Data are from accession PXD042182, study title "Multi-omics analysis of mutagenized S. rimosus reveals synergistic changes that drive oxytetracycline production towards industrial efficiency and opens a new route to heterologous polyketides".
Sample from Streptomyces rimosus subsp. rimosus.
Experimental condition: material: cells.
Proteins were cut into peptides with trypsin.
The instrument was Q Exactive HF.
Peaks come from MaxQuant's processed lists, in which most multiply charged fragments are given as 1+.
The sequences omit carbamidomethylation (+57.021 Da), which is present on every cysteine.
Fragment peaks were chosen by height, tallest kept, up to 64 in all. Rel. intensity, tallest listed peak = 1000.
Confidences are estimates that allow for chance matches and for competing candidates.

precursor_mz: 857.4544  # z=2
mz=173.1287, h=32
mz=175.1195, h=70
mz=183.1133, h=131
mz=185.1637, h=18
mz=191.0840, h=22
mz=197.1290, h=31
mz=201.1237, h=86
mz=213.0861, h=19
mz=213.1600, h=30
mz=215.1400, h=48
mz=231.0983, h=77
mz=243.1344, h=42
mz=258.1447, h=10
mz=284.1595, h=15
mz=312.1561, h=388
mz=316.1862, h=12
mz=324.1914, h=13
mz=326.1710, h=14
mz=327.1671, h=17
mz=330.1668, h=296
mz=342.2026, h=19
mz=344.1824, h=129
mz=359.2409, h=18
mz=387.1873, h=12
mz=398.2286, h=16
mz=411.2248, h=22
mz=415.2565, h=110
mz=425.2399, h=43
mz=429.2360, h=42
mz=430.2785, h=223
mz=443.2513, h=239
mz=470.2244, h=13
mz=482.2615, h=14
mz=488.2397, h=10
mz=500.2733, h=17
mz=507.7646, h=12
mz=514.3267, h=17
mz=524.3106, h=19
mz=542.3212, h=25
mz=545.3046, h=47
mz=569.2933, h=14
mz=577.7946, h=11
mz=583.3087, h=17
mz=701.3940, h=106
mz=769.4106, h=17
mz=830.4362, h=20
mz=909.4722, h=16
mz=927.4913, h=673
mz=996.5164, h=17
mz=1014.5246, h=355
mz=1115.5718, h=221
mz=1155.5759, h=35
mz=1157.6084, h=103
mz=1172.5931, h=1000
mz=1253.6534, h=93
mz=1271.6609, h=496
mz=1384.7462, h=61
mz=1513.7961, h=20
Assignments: 1172.5931: y12+; 927.4913: y9+; 1271.6609: y13+; 312.1561: b3-H2O+; 1014.5246: y10+; 330.1668: b3+; 443.2513: b4+; 430.2785: y4+; 1115.5718: y11+; 183.1133: b2-H2O+; 344.1824: int TEI; 415.2565: a4+; 701.3940: y7+; 1253.6534: y13-H2O+; 201.1237: b2+; 231.0983: int TE; 175.1195: y1+; 1384.7462: y14+; 215.1400: int EI-CO; 545.3046: y5+; 425.2399: b4-H2O+; 243.1344: int EI; 1155.5759: y12-NH3+; 173.1287: a2+; 213.1600: int IV; 542.3212: b5+; 1513.7961: y15+; 830.4362: y8+; 524.3106: b5-H2O+; 213.0861: int TE-H2O; 342.2026: int EIV; 185.1637: int IV-CO; 359.2409: y3+; 996.5164: y10-H2O+; 769.4106: b8-H2O+; 514.3267: a5+; 909.4722: y9-H2O+; 326.1710: int TEI-H2O; 324.1914: int EIV-H2O; 507.7646: y10++; 577.7946: y12-H2O++; 258.1447: int VGT
First choice: VTEIVGTSPEGVDAAIR
Confidence: confident, 99%
Chemical formula: C73H124N20O27
Precursor error: -0.1 ppm
Explained intensity: 93%
Bonds covered: 13 of 16
Species: Streptomyces rimosus
Neutral mass: 1712.894 Da